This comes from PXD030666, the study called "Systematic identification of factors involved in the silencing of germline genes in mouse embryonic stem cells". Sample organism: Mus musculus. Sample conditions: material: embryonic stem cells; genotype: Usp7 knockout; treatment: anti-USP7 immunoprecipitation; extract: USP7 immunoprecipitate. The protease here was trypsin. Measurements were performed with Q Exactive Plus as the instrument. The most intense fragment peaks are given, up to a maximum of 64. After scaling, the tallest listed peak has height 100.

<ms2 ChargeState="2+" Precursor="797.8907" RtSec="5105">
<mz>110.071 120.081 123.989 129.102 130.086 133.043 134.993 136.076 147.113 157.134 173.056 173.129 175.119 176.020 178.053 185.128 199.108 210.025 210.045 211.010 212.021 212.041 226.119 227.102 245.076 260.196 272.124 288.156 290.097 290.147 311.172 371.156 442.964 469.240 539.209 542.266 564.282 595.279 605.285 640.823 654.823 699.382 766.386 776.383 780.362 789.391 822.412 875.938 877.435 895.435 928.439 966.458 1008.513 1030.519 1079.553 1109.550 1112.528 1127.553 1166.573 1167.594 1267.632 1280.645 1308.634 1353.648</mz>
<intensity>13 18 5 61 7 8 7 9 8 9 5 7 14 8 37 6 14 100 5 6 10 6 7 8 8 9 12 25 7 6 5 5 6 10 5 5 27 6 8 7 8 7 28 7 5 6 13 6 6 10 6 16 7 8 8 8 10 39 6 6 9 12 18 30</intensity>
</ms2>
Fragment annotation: 766.39 (y(6)), 966.46 (y(8)), 175.12 (y(1)), 110.07 (imm H), 895.44 (y(7)), 157.13 (a(2)), 1079.55 (y(9)), 185.13 (b(2)), 1166.57 (y(10)), 290.15 (y(2))
Interpretation: ALDESLAEPHLEDR (confidence 90%)
Mods: none
Chemical formula: C67H107N19O26
Calculated mass: 1593.7635 Da
Precursor mass error: +2.1 ppm
Share of listed intensity explained: 14%
Bond coverage: 8 of 13
Protein: Protein PML (Pml, Q60953)
Protein positions: 605-618